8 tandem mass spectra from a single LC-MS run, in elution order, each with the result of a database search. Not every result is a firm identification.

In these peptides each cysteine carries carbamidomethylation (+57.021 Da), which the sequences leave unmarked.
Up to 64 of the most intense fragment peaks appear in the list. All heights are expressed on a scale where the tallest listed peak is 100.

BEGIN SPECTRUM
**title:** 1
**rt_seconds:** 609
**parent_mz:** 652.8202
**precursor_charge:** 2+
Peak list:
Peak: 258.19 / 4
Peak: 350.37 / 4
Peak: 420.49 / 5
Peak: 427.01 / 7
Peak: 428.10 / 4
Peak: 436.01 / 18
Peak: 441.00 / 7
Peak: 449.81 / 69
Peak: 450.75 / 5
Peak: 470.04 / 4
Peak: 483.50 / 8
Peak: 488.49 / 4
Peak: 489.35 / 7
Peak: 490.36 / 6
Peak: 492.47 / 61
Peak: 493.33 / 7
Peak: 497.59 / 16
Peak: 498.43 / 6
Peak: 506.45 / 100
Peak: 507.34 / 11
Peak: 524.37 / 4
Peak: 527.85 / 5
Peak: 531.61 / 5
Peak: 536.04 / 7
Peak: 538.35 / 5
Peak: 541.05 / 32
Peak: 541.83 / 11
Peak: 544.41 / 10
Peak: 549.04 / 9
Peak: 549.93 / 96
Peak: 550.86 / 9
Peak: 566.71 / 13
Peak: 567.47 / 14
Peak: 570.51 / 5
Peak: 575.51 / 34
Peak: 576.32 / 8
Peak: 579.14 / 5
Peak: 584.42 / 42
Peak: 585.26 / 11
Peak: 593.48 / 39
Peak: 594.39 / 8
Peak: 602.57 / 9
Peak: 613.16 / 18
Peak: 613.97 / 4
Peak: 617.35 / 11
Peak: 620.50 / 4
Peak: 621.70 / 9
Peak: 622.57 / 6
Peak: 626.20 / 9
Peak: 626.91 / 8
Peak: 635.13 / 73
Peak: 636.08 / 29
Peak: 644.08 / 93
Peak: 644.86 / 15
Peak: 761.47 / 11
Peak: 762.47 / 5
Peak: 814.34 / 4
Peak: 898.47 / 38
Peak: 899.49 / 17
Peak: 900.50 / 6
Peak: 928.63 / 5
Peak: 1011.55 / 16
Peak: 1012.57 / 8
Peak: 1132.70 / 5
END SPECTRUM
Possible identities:
1. ATGFNRNHISST 99%
Mods: none; Order not fixed by the main ion series: R6-N7
Labelled peaks: b8 2+ at 449.81, b9 2+ at 506.45, y9 2+ at 538.35, y5 at 544.41, b10 2+ at 549.93, y10 2+ at 566.71, b11 2+ at 593.48, y11 2+ at 617.35, prec-H2O 2+ at 644.08, b7 at 761.47, b7 M+1 at 762.47, y7 at 814.34, b8 at 898.47, b8 M+1 at 899.49, y8 at 928.63, b9 at 1011.55, b9 M+1 at 1012.57, y10 at 1132.70

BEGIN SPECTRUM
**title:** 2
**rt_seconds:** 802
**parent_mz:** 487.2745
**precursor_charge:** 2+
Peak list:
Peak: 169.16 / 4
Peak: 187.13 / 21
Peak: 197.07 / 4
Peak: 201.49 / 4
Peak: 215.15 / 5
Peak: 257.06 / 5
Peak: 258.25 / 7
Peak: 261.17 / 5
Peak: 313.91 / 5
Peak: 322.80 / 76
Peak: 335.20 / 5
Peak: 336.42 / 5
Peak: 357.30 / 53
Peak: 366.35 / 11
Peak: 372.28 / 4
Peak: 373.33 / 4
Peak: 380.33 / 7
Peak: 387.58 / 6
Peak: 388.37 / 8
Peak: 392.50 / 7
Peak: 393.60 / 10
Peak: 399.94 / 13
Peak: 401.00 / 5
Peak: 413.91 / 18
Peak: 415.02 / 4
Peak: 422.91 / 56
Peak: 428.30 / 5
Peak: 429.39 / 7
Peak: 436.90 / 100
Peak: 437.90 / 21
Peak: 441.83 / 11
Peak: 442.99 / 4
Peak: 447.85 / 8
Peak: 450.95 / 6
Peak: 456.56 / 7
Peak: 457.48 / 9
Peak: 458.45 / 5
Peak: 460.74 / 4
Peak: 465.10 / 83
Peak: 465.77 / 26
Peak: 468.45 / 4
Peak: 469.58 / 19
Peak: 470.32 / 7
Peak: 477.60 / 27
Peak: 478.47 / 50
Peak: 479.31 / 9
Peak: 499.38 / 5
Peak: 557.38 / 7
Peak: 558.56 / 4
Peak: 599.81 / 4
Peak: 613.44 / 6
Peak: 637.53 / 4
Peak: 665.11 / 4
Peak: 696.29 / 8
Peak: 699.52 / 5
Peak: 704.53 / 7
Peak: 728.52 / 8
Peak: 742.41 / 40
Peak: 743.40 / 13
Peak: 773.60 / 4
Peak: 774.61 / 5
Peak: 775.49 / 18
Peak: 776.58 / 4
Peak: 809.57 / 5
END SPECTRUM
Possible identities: no peptide assigned

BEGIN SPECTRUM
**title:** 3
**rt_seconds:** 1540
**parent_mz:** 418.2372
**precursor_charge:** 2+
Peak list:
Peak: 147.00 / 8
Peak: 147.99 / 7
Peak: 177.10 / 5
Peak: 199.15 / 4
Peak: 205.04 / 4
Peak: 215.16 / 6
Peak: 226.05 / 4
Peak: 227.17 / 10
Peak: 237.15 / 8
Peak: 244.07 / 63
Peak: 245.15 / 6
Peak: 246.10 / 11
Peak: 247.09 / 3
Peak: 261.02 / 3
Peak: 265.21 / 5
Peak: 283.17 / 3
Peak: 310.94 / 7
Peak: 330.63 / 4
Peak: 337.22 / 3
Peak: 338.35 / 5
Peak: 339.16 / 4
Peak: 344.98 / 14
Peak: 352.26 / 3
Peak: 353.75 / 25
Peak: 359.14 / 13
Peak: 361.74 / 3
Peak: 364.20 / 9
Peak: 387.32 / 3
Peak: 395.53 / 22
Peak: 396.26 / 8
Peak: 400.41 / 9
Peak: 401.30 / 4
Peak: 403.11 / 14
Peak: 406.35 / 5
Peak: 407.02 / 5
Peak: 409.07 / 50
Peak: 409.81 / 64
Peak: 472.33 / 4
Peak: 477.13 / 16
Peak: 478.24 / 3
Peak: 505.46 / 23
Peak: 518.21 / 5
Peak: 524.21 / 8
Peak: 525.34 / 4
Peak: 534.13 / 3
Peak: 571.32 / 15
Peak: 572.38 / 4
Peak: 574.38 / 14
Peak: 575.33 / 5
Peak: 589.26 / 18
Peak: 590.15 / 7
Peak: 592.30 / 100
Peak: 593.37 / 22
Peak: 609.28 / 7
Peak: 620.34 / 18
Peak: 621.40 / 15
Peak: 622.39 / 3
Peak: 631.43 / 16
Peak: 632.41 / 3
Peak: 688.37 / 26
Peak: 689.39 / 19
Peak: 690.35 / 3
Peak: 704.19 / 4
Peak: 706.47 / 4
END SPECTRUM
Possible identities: none found

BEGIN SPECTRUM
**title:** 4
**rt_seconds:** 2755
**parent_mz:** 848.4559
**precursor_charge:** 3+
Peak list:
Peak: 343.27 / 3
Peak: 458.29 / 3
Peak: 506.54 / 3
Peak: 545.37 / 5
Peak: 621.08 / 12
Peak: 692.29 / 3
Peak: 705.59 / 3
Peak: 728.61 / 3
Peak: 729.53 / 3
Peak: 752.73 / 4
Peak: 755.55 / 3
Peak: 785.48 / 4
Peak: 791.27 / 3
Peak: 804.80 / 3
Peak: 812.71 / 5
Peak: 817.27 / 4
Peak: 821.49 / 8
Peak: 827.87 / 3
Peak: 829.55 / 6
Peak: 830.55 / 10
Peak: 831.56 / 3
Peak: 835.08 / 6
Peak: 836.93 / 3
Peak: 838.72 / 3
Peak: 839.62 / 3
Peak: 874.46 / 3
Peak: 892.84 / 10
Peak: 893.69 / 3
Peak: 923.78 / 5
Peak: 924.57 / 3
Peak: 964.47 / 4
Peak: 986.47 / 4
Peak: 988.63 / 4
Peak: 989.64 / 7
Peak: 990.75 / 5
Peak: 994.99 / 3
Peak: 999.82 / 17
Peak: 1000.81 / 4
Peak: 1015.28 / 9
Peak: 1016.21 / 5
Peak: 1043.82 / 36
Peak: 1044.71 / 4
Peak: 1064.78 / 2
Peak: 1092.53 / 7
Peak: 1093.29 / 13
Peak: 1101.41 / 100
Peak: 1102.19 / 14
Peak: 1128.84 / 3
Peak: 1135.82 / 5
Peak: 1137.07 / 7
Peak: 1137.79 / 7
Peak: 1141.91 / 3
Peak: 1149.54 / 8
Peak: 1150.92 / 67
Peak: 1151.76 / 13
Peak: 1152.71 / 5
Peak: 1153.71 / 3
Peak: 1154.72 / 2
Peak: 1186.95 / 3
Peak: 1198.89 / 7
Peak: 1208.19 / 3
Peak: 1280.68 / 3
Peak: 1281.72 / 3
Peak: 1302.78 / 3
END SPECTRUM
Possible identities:
1. VLLEQDRNLERLQSYIDDVPK 50%
Labelled peaks: y3 at 343.27, y4 at 458.29, b17 2+ at 1043.82, b18 2+ at 1101.41, b19 2+ at 1150.92

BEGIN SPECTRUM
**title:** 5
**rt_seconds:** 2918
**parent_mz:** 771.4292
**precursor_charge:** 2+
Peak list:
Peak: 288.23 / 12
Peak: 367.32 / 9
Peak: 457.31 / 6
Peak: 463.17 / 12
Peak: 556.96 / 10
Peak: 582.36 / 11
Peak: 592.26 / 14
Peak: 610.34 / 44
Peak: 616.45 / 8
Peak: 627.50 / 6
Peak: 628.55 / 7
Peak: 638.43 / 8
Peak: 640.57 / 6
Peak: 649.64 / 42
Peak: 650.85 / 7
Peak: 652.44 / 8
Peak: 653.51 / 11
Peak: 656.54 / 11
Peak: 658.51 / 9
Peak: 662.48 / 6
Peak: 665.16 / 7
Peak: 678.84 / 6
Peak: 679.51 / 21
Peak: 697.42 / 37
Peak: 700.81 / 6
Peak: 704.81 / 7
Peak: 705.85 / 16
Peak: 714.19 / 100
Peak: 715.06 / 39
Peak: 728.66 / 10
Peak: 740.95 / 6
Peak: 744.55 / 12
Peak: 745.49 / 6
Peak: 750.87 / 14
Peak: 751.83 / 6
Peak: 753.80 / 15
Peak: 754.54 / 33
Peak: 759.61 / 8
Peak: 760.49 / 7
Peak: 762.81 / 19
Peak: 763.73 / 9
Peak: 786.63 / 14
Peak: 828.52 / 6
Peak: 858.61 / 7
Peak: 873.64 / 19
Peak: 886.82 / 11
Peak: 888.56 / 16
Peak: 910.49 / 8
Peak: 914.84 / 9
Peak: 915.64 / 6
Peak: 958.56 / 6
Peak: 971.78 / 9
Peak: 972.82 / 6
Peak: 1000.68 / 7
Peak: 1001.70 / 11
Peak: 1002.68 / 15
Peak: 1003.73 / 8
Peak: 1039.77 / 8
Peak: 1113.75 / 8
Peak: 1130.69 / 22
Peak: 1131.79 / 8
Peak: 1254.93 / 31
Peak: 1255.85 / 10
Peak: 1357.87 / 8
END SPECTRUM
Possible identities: no confident match

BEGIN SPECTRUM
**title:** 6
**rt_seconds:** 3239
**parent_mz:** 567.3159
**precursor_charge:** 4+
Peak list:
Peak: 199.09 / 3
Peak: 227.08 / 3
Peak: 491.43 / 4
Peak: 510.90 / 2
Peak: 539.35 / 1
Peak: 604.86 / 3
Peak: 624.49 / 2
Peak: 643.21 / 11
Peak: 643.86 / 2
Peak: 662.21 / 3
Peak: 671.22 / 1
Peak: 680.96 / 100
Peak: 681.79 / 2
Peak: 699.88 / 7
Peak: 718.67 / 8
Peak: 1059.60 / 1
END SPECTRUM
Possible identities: none found

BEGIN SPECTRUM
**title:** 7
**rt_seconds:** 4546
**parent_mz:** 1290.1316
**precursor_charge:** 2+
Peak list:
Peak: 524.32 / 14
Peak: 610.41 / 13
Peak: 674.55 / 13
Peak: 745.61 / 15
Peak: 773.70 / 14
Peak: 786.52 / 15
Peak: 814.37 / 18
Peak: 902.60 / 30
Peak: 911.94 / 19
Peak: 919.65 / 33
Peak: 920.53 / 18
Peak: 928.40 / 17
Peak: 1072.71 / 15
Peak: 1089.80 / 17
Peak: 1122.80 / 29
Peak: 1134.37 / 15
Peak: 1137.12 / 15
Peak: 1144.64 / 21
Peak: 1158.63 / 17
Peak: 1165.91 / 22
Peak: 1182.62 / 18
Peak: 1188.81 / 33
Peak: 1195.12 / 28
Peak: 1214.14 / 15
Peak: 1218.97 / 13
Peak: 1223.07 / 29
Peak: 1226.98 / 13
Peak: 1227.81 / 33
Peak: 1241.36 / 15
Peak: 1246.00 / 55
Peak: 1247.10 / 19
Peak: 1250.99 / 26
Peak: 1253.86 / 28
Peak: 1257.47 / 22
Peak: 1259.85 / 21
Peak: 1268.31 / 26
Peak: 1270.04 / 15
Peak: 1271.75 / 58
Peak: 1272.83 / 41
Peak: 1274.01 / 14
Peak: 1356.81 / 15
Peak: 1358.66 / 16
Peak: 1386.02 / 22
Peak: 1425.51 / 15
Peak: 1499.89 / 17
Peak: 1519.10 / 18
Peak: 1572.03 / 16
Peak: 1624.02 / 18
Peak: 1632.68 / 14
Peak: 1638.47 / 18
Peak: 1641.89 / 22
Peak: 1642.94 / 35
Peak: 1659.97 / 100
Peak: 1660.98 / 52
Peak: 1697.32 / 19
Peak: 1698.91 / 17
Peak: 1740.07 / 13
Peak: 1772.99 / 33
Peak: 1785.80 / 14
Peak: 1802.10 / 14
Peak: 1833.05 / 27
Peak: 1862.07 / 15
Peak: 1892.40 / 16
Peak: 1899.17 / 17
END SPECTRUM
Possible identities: unidentified

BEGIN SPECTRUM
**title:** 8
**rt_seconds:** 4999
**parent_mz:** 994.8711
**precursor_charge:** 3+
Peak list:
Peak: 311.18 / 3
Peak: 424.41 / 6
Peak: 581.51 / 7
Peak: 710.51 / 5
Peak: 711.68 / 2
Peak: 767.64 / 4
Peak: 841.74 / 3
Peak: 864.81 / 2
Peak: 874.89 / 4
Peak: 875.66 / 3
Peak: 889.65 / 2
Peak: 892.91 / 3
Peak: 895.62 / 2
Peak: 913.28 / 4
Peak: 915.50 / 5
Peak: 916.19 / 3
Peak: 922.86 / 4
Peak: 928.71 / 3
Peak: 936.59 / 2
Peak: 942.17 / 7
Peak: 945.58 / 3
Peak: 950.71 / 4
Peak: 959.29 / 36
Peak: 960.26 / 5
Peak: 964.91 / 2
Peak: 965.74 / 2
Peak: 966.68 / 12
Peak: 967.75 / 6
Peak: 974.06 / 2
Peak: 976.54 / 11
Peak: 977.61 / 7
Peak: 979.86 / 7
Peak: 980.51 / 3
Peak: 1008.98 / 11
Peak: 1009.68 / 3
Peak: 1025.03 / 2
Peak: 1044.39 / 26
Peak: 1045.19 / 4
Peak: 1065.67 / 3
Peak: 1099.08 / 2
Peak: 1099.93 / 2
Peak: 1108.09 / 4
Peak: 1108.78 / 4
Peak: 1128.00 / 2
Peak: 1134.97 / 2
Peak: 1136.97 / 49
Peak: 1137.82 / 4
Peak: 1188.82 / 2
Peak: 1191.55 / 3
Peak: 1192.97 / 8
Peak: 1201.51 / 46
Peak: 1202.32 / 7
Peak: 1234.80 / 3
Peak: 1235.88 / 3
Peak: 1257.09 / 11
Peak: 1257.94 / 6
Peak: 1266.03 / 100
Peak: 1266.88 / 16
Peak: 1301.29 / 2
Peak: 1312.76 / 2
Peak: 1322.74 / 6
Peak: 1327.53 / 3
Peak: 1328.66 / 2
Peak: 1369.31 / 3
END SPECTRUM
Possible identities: no confident match

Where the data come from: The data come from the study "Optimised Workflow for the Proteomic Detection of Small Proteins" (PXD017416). The sample under study is from Bacillus subtilis subsp. subtilis str. 168. Recorded for this sample: strain: 168 trp+; material: cells (intracellular proteins); extract: Lys-C digest; method: LTQ Orbitrap Elite, CID. The fragments were produced by CID. Fragment tolerance: 0.5 m/z.